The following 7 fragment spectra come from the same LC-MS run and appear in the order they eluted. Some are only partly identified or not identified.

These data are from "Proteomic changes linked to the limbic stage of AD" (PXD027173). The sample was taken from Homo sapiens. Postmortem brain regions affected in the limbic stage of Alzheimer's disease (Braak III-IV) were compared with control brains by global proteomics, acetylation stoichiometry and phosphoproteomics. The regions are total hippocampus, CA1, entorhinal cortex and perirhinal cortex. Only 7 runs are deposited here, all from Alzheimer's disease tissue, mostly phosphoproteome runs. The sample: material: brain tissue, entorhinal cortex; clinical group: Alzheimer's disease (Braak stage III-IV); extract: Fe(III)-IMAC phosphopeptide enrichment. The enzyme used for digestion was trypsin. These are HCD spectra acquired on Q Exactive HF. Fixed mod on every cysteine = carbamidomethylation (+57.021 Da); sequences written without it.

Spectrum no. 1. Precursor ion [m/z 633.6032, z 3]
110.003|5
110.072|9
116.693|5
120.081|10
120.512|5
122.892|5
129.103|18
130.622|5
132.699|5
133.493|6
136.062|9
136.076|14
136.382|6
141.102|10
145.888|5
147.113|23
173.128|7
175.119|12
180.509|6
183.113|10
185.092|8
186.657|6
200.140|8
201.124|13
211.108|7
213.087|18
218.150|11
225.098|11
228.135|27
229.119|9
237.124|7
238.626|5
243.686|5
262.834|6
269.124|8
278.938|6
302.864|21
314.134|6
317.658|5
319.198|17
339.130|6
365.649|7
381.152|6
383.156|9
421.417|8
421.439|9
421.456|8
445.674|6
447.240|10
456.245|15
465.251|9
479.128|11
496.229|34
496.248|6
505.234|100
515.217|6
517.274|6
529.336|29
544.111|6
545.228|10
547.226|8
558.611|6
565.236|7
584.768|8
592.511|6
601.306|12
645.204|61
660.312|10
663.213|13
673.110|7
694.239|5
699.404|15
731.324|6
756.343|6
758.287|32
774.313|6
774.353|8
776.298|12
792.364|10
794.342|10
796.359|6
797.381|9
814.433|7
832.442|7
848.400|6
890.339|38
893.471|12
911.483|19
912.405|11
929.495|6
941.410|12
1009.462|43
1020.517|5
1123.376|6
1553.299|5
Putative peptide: SHSS(+79.97)PSLNPDTS(+79.97)PITAK
Estimated confidence: likely, 65%
Also possible: SHS(+79.97)SPSLNPDTS(+79.97)PITAK - long shot, 15%; SHSS(+79.97)PSLNPDT(+79.97)SPITAK - long shot, 10%
Interpreted peaks for the leading candidate: 110.072 [imm(H)] | 129.103 [y1-18] | 147.113 [y1] | 185.092 [internal PS] | 200.140 [y2-18] | 201.124 [y2-17] | 213.087 [internal PD] | 218.150 [y2] | 225.098 [b2] | 228.135 [internal LN] | 314.134 [internal PDT] | 319.198 [y3] | 381.152 [b4-98] | 445.674 [b8(2+)] | 456.245 [y9-98(2+)] | 479.128 [b4] | 496.229 [y9-18(2+)] | 505.234 [y9(2+)] | 529.336 [y5] | 565.236 [b6-98] | 645.204 [b6-18] | 663.213 [b6] | 699.404 [y7-98] | 758.287 [b7-18] | 776.298 [b7] | 792.364 [b8-98] | 794.342 [y14(2+)] | 797.381 [y7] | 814.433 [y8-98] | 890.339 [b8] | 911.483 [y9-98] | 912.405 [y8] | 1009.462 [y9]

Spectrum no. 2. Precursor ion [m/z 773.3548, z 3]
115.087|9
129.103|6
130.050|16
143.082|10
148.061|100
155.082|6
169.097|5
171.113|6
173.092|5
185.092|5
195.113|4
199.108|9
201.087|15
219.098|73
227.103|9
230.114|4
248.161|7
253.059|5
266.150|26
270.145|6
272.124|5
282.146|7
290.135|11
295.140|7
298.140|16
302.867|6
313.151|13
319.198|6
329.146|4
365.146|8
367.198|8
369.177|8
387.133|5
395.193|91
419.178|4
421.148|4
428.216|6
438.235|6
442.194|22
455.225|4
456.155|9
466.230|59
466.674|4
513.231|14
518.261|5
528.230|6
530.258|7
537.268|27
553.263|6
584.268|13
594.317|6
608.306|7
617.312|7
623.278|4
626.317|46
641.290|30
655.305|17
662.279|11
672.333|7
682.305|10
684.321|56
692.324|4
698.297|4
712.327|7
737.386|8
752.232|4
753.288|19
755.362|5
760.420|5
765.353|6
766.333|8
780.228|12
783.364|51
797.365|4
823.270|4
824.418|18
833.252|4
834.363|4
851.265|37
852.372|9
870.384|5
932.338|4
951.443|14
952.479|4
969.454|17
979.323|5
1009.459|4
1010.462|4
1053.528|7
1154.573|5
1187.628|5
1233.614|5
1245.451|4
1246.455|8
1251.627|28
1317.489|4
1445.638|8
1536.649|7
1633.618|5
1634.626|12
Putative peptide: AT(+79.97)PATEESTVPTTQSSAM(+15.99)LATK
Estimated confidence: long shot, 35%
Also possible: ATPAT(+79.97)EESTVPTTQSSAM(+15.99)LATK - long shot, 30%; ATPATEES(+79.97)TVPTTQSSAM(+15.99)LATK - long shot, 15%; ATPATEEST(+79.97)VPTTQSSAM(+15.99)LATK - long shot, 15%
Interpreted peaks for the leading candidate: 129.103 [y1-18] | 155.082 [b2-98] | 248.161 [y2] | 253.059 [b2] | 319.198 [y3] | 421.148 [b4] | 518.261 [y10-18(2+)] | 553.263 [b6-98] | 594.317 [y12-64(2+)] | 617.312 [y12-18(2+)] | 626.317 [y12(2+)] | 682.305 [b7-98] | 737.386 [y7] | 760.420 [y8-64] | 824.418 [y8] | 870.384 [b9-98] | 952.479 [y9] | 969.454 [b10-98] | 1053.528 [y10] | 1154.573 [y11] | 1187.628 [y12-64] | 1233.614 [y12-18] | 1251.627 [y12]

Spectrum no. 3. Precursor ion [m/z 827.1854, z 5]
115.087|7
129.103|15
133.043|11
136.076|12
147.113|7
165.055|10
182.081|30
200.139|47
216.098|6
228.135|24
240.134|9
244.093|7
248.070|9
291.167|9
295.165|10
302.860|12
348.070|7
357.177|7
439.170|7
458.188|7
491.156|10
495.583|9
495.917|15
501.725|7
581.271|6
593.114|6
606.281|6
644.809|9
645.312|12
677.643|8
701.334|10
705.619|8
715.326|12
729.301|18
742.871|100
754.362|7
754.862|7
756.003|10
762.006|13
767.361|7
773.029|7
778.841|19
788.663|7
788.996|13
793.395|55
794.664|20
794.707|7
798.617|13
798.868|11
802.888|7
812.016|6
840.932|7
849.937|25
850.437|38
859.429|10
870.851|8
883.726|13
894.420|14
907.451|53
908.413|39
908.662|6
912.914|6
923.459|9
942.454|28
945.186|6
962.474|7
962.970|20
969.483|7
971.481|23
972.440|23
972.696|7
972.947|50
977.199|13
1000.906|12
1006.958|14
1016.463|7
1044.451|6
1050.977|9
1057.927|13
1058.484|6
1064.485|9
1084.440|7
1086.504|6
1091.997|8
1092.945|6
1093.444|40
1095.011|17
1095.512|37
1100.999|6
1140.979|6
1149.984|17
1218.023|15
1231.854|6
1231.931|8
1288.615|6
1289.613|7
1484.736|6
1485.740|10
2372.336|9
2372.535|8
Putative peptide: NIEKPSGTDPAGRDS(+79.97)PIQSCQDLTPVSHSQSETQLGSK
Estimated confidence: very likely, 90%
Also possible: none
Interpreted peaks: 129.103 [y1-18] | 133.043 [imm(C(cam))] | 147.113 [y1] | 200.139 [a2] | 216.098 [internal QS] | 228.135 [b2] | 244.093 [internal QD] | 248.070 [internal SC] | 291.167 [y3] | 357.177 [b3] | 458.188 [internal PSGTD] | 491.156 [internal SCQD] | 495.583 [y14(3+)] | 495.917 [y14(3+) M+1] | 644.809 [y12(2+)] | 645.312 [y12(2+) M+1] | 677.643 [b19(3+)] | 701.334 [y19(3+)] | 742.871 [y14(2+)] | 754.362 [b15-98(2+)] | 754.862 [b15-98(2+) M+1] | 773.029 [y21(3+)] | 793.395 [y15(2+)] | 802.888 [b16-98(2+)] | 812.016 [b22(3+)] | 840.932 [y16-18(2+)] | 849.937 [y16(2+)] | 850.437 [y16(2+) M+1] | 859.429 [b17-98(2+)] | 907.451 [y17(2+)] | 908.413 [b17(2+)] | 923.459 [b18-98(2+)] | 942.454 [b9] | 962.474 [y18-18(2+)] | 962.970 [y18-17(2+)] | 971.481 [y18(2+)] | 972.440 [b18(2+)] | 972.947 [b18(2+) M+1] | 1006.958 [b19-18(2+)] | 1086.504 [y20-17(2+)] | 1095.011 [y20(2+)] | 1095.512 [y20(2+) M+1] | 1288.615 [y12] | 1289.613 [y12 M+1] | 1484.736 [y14] | 1485.740 [y14 M+1]

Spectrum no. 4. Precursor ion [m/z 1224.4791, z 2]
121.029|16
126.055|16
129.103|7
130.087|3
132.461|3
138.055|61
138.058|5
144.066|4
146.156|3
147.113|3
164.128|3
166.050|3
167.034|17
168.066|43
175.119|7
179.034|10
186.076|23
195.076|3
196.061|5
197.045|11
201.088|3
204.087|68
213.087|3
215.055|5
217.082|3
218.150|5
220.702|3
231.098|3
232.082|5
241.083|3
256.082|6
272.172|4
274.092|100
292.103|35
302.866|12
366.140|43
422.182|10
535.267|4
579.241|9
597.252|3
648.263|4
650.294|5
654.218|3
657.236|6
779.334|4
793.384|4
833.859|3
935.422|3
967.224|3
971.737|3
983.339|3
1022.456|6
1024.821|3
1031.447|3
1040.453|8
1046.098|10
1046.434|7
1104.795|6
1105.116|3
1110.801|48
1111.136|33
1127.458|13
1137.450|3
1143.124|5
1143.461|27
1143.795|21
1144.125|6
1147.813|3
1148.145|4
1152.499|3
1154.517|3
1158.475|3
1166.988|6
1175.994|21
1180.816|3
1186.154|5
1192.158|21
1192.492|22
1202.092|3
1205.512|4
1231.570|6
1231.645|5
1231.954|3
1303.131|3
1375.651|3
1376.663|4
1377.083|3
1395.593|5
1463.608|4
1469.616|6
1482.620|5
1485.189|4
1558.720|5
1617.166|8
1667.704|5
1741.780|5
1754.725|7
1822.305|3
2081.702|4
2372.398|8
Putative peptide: SSDPDLSANS(+79.97)DQESGVEDLSCR
Estimated confidence: toss-up, 45%
Also possible: SSDPDLSANSDQES(+79.97)GVEDLSCR - long shot, 20%; S(+79.97)SDPDLSANSDQESGVEDLSCR - long shot, 15%; SSDPDLS(+79.97)ANSDQESGVEDLSCR - long shot, 10%
Interpreted peaks for the leading candidate: 175.119 [y1] | 422.182 [y3] | 535.267 [y4] | 597.252 [b6-18] | 650.294 [y5] | 779.334 [y6] | 935.422 [y8] | 1022.456 [y9] | 1137.450 [y20(2+)] | 1463.608 [y13-98]

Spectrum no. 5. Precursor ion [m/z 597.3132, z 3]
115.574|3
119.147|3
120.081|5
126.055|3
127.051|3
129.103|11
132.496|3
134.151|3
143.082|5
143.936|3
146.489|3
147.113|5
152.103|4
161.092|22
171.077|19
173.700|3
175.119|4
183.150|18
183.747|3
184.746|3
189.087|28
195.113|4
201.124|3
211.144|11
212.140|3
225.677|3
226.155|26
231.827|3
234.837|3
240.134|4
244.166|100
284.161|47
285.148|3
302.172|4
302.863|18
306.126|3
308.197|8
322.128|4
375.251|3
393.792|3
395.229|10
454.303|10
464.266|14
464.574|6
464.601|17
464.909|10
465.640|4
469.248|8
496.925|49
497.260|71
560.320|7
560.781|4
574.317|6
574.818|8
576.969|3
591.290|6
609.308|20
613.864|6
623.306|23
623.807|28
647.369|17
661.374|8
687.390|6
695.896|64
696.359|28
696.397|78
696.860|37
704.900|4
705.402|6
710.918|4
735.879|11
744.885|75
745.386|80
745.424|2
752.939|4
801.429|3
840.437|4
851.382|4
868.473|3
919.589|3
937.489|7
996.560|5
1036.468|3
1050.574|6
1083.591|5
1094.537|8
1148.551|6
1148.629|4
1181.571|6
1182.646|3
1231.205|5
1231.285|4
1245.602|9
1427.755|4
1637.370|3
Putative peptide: TSLPPISPGRYS(+79.97)PIPK
Estimated confidence: very likely, 95%
Also possible: none
Interpreted peaks: 129.103 [y1-18] | 147.113 [y1] | 161.092 [a2] | 171.077 [b2-18] | 183.150 [internal LP-28] | 189.087 [b2] | 195.113 [internal PP] | 201.124 [internal SL] | 211.144 [internal LP] | 226.155 [y2-18] | 244.166 [y2] | 284.161 [b3-18] | 302.172 [b3] | 308.197 [internal LPP] | 395.229 [internal SLPP] | 454.303 [y4] | 496.925 [y13(3+)] | 497.260 [y13(3+) M+1] | 591.290 [y10(2+)] | 647.369 [y12-98(2+)] | 695.896 [y13-98(2+)] | 696.359 [y12(2+)] | 696.397 [b7] | 696.860 [y12(2+) M+1] | 735.879 [y13-18(2+)] | 744.885 [y13(2+)] | 745.386 [y13(2+) M+1] | 801.429 [y14(2+)] | 996.560 [y9-98] | 1083.591 [y10-98] | 1094.537 [y9] | 1181.571 [y10]

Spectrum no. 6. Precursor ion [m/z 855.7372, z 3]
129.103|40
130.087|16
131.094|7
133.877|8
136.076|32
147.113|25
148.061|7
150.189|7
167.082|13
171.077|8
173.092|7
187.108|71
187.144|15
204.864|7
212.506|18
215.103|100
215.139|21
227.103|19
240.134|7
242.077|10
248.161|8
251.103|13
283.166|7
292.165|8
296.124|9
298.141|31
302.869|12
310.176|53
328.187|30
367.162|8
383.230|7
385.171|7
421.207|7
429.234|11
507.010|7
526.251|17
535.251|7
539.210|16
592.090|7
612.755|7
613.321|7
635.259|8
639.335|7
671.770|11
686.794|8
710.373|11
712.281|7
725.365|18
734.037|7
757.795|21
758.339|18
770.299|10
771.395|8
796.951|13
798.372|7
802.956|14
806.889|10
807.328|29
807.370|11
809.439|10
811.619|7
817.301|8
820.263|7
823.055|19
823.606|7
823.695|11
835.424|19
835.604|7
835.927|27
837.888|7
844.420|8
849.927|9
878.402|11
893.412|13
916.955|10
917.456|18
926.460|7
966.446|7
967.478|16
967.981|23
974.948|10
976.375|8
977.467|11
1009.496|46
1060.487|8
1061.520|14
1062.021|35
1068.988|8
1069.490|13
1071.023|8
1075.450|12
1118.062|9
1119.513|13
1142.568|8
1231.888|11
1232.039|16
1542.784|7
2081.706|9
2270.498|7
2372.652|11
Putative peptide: DVLTSTYGATAETLS(+79.97)TSTTTHVTK
Estimated confidence: long shot, 20%
Also possible: DVLTSTYGATAETLSTS(+79.97)TTTHVTK - long shot, 15%; DVLTSTYGATAETLSTSTT(+79.97)THVTK - long shot, 15%; DVLTSTYGATAETLST(+79.97)STTTHVTK - long shot, 10%
Interpreted peaks for the leading candidate: 129.103 [y1-18] | 130.087 [y1-17] | 136.076 [imm(Y)] | 147.113 [y1] | 187.108 [a2] | 215.103 [b2] | 248.161 [y2] | 310.176 [b3-18] | 328.187 [b3] | 429.234 [b4] | 893.412 [y17(2+)] | 974.948 [y18(2+)] | 1068.988 [y20(2+)] | 1069.490 [y20(2+) M+1] | 1119.513 [y21(2+)]

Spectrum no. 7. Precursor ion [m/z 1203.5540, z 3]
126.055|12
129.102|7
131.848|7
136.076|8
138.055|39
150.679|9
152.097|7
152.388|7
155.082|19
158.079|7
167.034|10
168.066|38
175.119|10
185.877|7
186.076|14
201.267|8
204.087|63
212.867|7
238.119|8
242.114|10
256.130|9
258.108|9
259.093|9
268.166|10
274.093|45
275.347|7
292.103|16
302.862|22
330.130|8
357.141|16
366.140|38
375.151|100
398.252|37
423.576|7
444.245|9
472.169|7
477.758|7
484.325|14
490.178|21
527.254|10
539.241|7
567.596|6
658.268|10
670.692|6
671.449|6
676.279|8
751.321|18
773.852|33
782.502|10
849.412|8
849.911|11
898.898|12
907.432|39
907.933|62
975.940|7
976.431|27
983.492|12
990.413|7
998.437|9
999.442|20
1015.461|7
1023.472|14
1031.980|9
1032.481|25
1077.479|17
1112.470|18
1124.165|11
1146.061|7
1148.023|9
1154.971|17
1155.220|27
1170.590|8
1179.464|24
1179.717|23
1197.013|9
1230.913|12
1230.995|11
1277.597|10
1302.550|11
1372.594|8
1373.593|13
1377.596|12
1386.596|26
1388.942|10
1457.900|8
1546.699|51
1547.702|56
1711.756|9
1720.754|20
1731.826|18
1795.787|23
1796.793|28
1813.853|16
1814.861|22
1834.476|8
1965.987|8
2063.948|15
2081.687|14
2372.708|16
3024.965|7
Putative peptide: LQRPPPEGPES(+79.97)PETAEPGLPGDTVTPQPDCGFR
Estimated confidence: very likely, 85%
Also possible: none
Interpreted peaks: 175.119 [y1] | 268.166 [internal PGL] | 398.252 [b3] | 477.758 [b9-18(2+)] | 539.241 [y4] | 751.321 [y6] | 773.852 [y14(2+)] | 849.412 [b16-98(2+)] | 849.911 [b16-98(2+) M+1] | 907.432 [y17(2+)] | 907.933 [y17(2+) M+1] | 976.431 [y8] | 1023.472 [b19-17(2+)] | 1031.980 [b19(2+)] | 1077.479 [y9] | 1170.590 [b11-98] | 1277.597 [y11] | 1546.699 [y14] | 1547.702 [y14 M+1] | 1795.787 [b16] | 1796.793 [b16 M+1] | 1813.853 [y17] | 1814.861 [y17 M+1]